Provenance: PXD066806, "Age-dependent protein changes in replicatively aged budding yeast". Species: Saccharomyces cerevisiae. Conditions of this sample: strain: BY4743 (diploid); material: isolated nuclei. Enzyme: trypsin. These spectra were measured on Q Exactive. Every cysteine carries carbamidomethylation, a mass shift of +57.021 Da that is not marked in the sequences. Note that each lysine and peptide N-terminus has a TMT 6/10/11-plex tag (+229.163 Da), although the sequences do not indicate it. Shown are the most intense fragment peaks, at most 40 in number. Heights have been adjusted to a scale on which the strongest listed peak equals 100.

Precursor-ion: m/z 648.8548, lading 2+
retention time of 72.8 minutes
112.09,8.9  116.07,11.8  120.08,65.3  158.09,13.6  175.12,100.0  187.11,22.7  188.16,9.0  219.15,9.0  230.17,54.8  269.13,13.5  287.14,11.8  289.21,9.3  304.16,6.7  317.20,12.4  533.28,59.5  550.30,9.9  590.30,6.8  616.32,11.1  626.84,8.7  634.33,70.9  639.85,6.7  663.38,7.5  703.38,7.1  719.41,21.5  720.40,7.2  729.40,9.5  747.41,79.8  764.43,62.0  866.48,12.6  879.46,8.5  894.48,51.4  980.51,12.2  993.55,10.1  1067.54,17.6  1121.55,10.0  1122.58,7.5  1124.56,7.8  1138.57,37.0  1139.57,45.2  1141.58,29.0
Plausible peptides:
1. STDTIFVER (almost certain)
Theoretical neutral mass: 1295.6924 Da
Error: +2.0 ppm
Explained intensity: 75%
Backbone bonds with an ion: 8 of 8
Protein: Vacuolar transporter chaperone complex subunit 4 (VTC4, P47075)
Protein's organism: Saccharomyces cerevisiae
Termini: one end was not made by the enzyme
Annotation:
175.12 → y1
304.16 → y2
550.30 → y4
663.38 → y5
764.43 → y6
879.46 → y7
980.51 → y8
317.20 → b1
533.28 → b3
634.33 → b4
747.41 → b5
894.48 → b6
993.55 → b7
1122.58 → b8
158.09 → y1-NH3
287.14 → y2-NH3
616.32 → b4-H2O
729.40 → b5-H2O
289.21 → a1
719.41 → a5
866.48 → a6
639.85 → p-H2O 2+
112.09 → immonium R-NH3
120.08 → immonium F
230.17 → tag ion